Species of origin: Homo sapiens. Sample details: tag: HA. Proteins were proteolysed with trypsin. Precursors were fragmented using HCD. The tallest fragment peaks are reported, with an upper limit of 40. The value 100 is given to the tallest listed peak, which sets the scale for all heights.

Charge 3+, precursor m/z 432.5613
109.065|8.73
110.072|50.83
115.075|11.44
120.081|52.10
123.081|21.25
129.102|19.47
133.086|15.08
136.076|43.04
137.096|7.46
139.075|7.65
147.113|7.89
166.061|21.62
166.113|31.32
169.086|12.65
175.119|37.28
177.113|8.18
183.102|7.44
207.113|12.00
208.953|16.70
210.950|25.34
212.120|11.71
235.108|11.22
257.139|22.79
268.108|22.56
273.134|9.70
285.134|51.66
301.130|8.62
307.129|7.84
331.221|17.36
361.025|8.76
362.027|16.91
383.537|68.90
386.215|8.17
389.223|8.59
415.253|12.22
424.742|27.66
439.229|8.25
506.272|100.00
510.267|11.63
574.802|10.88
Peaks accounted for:
mz,ion
110.072,H immonium
120.081,F immonium
136.076,Y immonium
166.113,y2²⁺
175.119,y1
207.113,internal YA-CO
235.108,internal YA
257.139,a2
273.134,internal HY-CO
285.134,b2
301.130,internal HY
331.221,y2
383.537,y9³⁺
389.223,y6²⁺
424.742,y7²⁺
506.272,y8²⁺
574.802,y9²⁺
What it could be: {"FHYAFALN[+0.9840]RR": 0.99}
Molecular formula: C61H86N18O14 | Theoretical neutral mass: 1294.6571 Da | Matched intensity: 65%